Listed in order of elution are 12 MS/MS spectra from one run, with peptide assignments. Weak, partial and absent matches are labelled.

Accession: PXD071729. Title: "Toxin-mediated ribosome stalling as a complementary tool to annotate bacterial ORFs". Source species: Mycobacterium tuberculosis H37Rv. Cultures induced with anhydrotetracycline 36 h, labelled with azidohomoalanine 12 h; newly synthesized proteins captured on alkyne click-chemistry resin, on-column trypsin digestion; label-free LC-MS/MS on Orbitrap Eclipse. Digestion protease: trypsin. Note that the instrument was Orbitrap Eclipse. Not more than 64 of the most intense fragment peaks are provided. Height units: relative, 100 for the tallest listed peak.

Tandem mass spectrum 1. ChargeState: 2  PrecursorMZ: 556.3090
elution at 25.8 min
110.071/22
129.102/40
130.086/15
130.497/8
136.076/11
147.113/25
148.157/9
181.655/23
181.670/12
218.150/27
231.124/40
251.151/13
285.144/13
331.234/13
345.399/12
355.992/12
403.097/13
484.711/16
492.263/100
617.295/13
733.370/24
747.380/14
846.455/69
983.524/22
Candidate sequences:
1) KHLDDATIAK: 99%
Elemental formula: C48H82N14O16; Calculated mass: 1110.6033 Da; Error: +0.1 ppm; Source protein: Isocitrate lyase (icl, P9WKK7); Taxon: Mycobacterium tuberculosis
Assigned peaks: 110.07 -> immonium H | 129.10 -> y1-H2O | 130.09 -> y1-NH3 | 147.11 -> y1 | 218.15 -> y2 | 251.15 -> internal HL | 331.23 -> y3 | 492.26 -> y9²⁺ | 733.37 -> y7 | 846.46 -> y8 | 983.52 -> y9

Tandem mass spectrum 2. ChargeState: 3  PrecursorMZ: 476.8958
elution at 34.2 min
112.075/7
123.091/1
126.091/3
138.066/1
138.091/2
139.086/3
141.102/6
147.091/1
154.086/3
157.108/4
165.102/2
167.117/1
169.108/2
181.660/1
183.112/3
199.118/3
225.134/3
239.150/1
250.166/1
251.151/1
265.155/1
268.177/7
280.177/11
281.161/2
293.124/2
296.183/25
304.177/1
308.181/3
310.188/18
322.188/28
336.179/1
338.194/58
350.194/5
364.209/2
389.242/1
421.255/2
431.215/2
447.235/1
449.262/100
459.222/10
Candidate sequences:
1) HPTTDSLTESANR: 60%
Assigned peaks: 157.11 -> y1-H2O | 447.24 -> y4

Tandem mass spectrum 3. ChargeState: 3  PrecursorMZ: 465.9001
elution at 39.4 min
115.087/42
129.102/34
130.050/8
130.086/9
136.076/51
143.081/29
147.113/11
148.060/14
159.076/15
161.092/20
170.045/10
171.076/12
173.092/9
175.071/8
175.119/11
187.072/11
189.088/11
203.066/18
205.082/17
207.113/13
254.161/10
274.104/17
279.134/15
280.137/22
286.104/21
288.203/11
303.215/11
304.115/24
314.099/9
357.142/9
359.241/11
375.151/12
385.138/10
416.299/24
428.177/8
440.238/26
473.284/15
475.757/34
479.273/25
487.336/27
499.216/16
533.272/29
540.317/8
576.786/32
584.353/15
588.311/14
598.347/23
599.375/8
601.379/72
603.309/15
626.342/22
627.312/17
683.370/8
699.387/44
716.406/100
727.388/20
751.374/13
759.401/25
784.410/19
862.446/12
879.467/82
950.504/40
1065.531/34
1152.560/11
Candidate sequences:
1) AATSDAYDNALRK: 99%
Elemental formula: C58H94N18O22; Calculated mass: 1394.6790 Da; Error: -0.4 ppm; Source protein: Thioredoxin-like reductase Rv2466c (Rv2466c, O53193); Taxon: Mycobacterium tuberculosis
Assigned peaks: 115.09 -> a2 | 129.10 -> y1-H2O | 130.09 -> y1-NH3 | 136.08 -> immonium Y | 143.08 -> b2 | 147.11 -> y1 | 159.08 -> internal DA-CO | 161.09 -> internal TS-CO | 171.08 -> internal TS-H2O | 173.09 -> internal AT | 175.07 -> internal SD-CO | 187.07 -> internal DA | 189.09 -> internal TS | 203.07 -> internal SD | 274.10 -> internal SDA | 286.10 -> internal TSD-H2O | 303.22 -> y2 | 304.12 -> internal TSD | 375.15 -> internal ATSD | 416.30 -> y3 | 428.18 -> b5-H2O | 440.24 -> y7²⁺ | 475.76 -> y8²⁺ | 487.34 -> y4 | 499.22 -> b6-H2O | 533.27 -> y9²⁺ | 576.79 -> y10²⁺ | 584.35 -> y5-NH3 | 601.38 -> y5 | 627.31 -> y11²⁺ | 699.39 -> y6-NH3 | 716.41 -> y6 | 862.45 -> y7-NH3 | 879.47 -> y7 | 950.50 -> y8 | 1065.53 -> y9 | 1152.56 -> y10
Probably co-isolated: RPPQFTGE [z=2] - 148.06 -> y1 | 205.08 -> y2 | 254.16 -> b2 | 479.27 -> b4 | 626.34 -> b5 | 727.39 -> b6 | 784.41 -> b7

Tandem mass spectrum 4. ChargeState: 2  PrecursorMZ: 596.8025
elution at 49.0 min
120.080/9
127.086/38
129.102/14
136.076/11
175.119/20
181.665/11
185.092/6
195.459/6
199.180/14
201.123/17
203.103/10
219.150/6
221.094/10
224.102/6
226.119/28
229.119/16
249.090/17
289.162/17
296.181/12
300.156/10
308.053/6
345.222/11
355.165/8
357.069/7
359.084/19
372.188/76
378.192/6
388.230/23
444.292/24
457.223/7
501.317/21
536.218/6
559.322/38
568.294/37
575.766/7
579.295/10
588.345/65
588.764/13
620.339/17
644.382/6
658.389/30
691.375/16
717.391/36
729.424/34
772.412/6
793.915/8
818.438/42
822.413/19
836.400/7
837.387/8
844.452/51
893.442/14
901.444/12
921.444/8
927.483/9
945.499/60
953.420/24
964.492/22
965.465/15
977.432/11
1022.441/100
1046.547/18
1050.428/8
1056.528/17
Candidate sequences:
1) VEAAMASTSGLR: 90%
Elemental formula: C48H85N15O18S; Calculated mass: 1191.5918 Da; Error: -1.1 ppm; Source protein: histidine kinase (Rv3365c, Q93IG6); Taxon: Mycobacterium tuberculosis
Assigned peaks: 175.12 -> y1 | 201.12 -> a2 | 229.12 -> b2 | 300.16 -> b3 | 345.22 -> y3 | 620.34 -> y6 | 691.38 -> y7 | 822.41 -> y8 | 893.44 -> y9 | 964.49 -> y10
Probably co-isolated: M[+15.9949]TTDAVDVVAR [z=2] - 249.09 -> b2 | 444.29 -> y4 | 559.32 -> y5 | 658.39 -> y6 | 729.42 -> y7 | 844.45 -> y8 | 945.50 -> y9 | 1046.55 -> y10

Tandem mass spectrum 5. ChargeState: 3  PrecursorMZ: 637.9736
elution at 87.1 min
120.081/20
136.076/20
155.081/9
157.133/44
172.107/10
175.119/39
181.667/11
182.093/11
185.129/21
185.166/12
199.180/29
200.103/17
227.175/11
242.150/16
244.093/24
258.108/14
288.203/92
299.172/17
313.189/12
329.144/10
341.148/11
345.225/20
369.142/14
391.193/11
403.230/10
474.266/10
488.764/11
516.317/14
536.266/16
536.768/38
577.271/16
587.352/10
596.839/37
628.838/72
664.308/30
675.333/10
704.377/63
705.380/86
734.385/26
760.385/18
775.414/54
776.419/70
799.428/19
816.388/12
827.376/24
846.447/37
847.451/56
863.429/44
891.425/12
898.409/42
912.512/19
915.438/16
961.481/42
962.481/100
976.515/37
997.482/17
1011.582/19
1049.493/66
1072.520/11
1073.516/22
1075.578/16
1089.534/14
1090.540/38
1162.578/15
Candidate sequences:
1) TAGITDEQVVAYSWTDR: 90%
Elemental formula: C83H126N22O30; Calculated mass: 1910.9010 Da; Error: -1.1 ppm; Source protein: Conserved protein (Rv0854, I6X9Y7); Taxon: Mycobacterium tuberculosis
Assigned peaks: 136.08 -> immonium Y | 155.08 -> b2-H2O | 175.12 -> y1 | 391.19 -> y3 | 577.27 -> y4 | 664.31 -> y5 | 816.39 -> b8 | 827.38 -> y6 | 898.41 -> y7 | 915.44 -> b9 | 997.48 -> y8

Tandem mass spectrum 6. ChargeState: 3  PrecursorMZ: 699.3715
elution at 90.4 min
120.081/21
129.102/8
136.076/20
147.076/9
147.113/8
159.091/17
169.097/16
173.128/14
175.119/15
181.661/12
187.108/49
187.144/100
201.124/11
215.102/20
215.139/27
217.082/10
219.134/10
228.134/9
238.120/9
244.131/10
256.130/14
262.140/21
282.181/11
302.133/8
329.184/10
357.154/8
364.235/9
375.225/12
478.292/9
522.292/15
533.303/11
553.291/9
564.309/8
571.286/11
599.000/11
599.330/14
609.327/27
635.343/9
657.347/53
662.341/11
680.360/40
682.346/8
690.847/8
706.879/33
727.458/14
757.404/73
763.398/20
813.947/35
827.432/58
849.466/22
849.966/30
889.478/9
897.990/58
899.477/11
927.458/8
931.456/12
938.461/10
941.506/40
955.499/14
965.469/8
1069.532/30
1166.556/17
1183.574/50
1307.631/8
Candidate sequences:
1) DVSPALTVGEGDIDVSLRPR: 99%
Elemental formula: C89H150N26O32; Calculated mass: 2095.0909 Da; Error: +0.8 ppm; Source protein: Holliday junction branch migration complex subunit RuvB (ruvB, P9WGW1); Taxon: Mycobacterium tuberculosis
Assigned peaks: 175.12 -> y1 | 187.11 -> a2 | 215.10 -> b2 | 238.12 -> internal SPA-H2O | 256.13 -> internal SPA | 282.18 -> internal PAL | 302.13 -> b3 | 364.24 -> y6²⁺ | 478.29 -> y8²⁺ | 564.31 -> y10²⁺ | 599.00 -> y17³⁺ | 599.33 -> y17³⁺ 13C | 657.35 -> y12²⁺ | 706.88 -> y13²⁺ | 727.46 -> y6 | 757.40 -> y14²⁺ | 813.95 -> y15²⁺ | 849.47 -> y16²⁺ | 849.97 -> y16²⁺ 13C | 889.48 -> y17-NH3²⁺ | 897.99 -> y17²⁺ | 941.51 -> y18²⁺
Probably co-isolated: TLNNQFASFIDK [z=2] - 147.11 -> y1 | 215.14 -> b2 | 262.14 -> y2 | 329.18 -> b3 | 375.23 -> y3 | 522.29 -> y4 | 571.29 -> b5 | 609.33 -> y5 | 680.36 -> y6 | 827.43 -> y7 | 1069.53 -> y9 | 1183.57 -> y10

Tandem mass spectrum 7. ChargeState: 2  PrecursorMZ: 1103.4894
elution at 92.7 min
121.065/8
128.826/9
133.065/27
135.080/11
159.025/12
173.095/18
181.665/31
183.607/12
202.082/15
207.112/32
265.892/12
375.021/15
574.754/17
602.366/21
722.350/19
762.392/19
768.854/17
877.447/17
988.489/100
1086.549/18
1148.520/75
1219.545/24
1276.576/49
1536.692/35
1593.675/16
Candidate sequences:
1) SFSFNSPYGAC[+57.0215]PEC[+57.0215]SGLGIR: 90%
Elemental formula: C95H140N26O31S2; Calculated mass: 2204.9619 Da; Error: +1.1 ppm; Source protein: UvrABC system protein A (uvrA, P9WQK7); Taxon: Mycobacterium tuberculosis
Assigned peaks: 202.08 -> internal NS | 207.11 -> a2 | 602.37 -> y6 | 762.39 -> y7 | 768.85 -> y14²⁺ | 988.49 -> y9 | 1148.52 -> y10 | 1219.55 -> y11 | 1276.58 -> y12 | 1536.69 -> y14

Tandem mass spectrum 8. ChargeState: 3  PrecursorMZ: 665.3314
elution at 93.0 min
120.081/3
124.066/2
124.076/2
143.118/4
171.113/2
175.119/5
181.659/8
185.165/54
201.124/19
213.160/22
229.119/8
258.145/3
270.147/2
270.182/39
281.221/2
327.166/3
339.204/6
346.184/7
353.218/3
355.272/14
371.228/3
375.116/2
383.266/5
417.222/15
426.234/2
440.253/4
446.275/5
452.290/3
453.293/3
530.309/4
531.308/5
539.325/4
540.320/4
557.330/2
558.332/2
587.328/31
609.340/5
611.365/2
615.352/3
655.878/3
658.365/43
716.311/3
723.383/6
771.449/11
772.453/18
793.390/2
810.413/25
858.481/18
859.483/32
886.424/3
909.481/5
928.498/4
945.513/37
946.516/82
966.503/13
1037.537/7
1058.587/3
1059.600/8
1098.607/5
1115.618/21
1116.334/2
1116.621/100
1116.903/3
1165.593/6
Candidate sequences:
1) DLLDSGDIGAAGVSNYSLAR: 90%
Elemental formula: C84H136N24O32; Calculated mass: 1992.9752 Da; Error: -1.4 ppm; Source protein: Uncharacterized oxidoreductase Rv2298 (Rv2298, P9WQA7); Taxon: Mycobacterium tuberculosis
Assigned peaks: 175.12 -> y1 | 201.12 -> a2 | 229.12 -> b2 | 446.28 -> y4 | 609.34 -> y5 | 716.31 -> b7 | 723.38 -> y6 | 793.39 -> y7-NH3 | 810.41 -> y7 | 886.42 -> b9 | 909.48 -> y8 | 966.50 -> y9 | 1037.54 -> y10 | 1165.59 -> y12
Probably co-isolated: VIGLSSIAGIAGNR [z=2] - 213.16 -> b2 | 270.18 -> b3 | 346.18 -> y3 | 383.27 -> b4 | 417.22 -> y4 | 530.31 -> y5 | 557.33 -> b6 | 587.33 -> y6 | 658.37 -> y7 | 771.45 -> y8 | 858.48 -> y9 | 945.51 -> y10 | 1115.62 -> y12

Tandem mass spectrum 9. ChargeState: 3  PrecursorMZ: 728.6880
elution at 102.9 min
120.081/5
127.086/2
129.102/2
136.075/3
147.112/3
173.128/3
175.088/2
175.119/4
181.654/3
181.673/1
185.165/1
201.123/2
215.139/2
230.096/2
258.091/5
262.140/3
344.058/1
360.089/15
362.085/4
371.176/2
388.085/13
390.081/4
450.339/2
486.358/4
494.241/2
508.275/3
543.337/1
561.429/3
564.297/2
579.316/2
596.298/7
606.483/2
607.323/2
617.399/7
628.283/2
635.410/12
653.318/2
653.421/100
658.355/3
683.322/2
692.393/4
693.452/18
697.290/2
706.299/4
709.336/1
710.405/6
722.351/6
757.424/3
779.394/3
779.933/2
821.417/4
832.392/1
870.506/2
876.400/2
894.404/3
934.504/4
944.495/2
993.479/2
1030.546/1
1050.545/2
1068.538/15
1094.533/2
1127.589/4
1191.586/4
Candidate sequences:
1) VVM[+15.9949]QDFTGVPC[+57.0215]IVDLATM[+15.9949]R: 90%
Elemental formula: C93H154N24O30S3; Calculated mass: 2183.0425 Da; Error: -0.1 ppm; Source protein: Aconitate hydratase A (acn, O53166); Taxon: Mycobacterium tuberculosis
Assigned peaks: 120.08 -> immonium F | 175.12 -> y1 | 494.24 -> y4 | 564.30 -> y10-CH4SO²⁺ | 596.30 -> y10²⁺ | 607.32 -> y5 | 658.36 -> y6-CH4SO | 722.35 -> y6 | 757.42 -> y7-CH4SO | 821.42 -> y7 | 870.51 -> y8-CH4SO | 876.40 -> b8-H2O | 894.40 -> b8 | 934.50 -> y8 | 993.48 -> b9 | 1094.53 -> y9 | 1127.59 -> y10-CH4SO | 1191.59 -> y10

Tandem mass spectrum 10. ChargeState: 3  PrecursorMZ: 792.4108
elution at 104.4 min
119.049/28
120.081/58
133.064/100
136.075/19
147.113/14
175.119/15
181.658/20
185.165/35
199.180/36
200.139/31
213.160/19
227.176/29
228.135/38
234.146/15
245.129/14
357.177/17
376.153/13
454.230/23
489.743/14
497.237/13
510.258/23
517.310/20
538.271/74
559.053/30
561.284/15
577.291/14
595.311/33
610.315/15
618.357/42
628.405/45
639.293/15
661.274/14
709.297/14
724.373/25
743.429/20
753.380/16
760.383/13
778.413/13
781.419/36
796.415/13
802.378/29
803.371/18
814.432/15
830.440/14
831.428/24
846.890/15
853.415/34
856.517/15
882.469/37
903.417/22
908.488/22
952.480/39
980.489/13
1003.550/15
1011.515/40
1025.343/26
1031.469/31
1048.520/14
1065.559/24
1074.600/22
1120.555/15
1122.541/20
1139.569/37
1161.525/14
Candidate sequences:
1) LGGLETGSVPSPSQIVESVPMYK: 90%
Elemental formula: C105H171N25O35S; Calculated mass: 2374.2090 Da; Error: +0.7 ppm; Source protein: Possible bifunctional enzyme long-chain acyl-CoA synthase and lipase (Rv1683, O33185); Taxon: Mycobacterium tuberculosis
Assigned peaks: 136.08 -> immonium Y | 147.11 -> y1 | 200.14 -> a3 | 228.14 -> b3 | 357.18 -> internal GGLE | 497.24 -> internal PSPSQ | 538.27 -> y4 | 610.32 -> b7-H2O | 724.37 -> y6 | 796.42 -> b9-H2O | 814.43 -> b9 | 853.42 -> y7 | 952.48 -> y8 | 1065.56 -> y9

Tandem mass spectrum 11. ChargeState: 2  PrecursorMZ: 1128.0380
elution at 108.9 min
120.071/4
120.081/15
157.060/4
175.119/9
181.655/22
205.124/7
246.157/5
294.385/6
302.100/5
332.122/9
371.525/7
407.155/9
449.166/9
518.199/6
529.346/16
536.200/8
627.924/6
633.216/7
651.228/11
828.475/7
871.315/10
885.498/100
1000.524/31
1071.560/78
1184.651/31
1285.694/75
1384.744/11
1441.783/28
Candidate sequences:
1) DSFGEDYGVTIADGPMAGLLAR: 99%
Elemental formula: C98H151N25O34S; Calculated mass: 2254.0576 Da; Error: +1.7 ppm; Source protein: Thiol peroxidase (tpx, P9WG35); Taxon: Mycobacterium tuberculosis
Assigned peaks: 120.08 -> immonium F | 175.12 -> y1 | 246.16 -> y2 | 302.10 -> internal GED | 332.12 -> b3-H2O | 407.16 -> b4 | 449.17 -> internal FGED | 529.35 -> y5 | 536.20 -> b5 | 633.22 -> b6-H2O | 651.23 -> b6 | 828.48 -> y8 | 871.32 -> b8 | 885.50 -> y9 | 1000.52 -> y10 | 1071.56 -> y11 | 1184.65 -> y12 | 1285.69 -> y13 | 1384.74 -> y14 | 1441.78 -> y15

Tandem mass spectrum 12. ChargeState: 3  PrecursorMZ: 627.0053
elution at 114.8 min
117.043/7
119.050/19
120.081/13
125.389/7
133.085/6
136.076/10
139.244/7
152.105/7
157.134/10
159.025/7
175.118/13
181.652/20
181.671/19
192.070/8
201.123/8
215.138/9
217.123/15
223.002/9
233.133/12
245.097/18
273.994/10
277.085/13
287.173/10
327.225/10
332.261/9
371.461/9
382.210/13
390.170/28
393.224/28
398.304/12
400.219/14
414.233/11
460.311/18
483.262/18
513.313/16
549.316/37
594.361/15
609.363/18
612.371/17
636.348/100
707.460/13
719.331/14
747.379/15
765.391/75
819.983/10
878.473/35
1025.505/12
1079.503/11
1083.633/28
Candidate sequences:
1) VGTAALVLEM[+15.9949]IESGVAFR: 99%
Elemental formula: C83H139N21O26S; Calculated mass: 1877.9921 Da; Error: +1.1 ppm; Source protein: Pup--protein ligase (pafA, P9WNU7); Taxon: Mycobacterium tuberculosis
Assigned peaks: 120.08 -> immonium F | 175.12 -> y1 | 277.09 -> internal EM[+15.9949] | 382.21 -> b5-H2O | 390.17 -> internal LEM[+15.9949] | 393.22 -> y3 | 400.22 -> b5 | 549.32 -> y5 | 594.36 -> b7-H2O | 612.37 -> b7 | 636.35 -> y6 | 747.38 -> y7-H2O | 765.39 -> y7 | 878.47 -> y8 | 1025.51 -> y9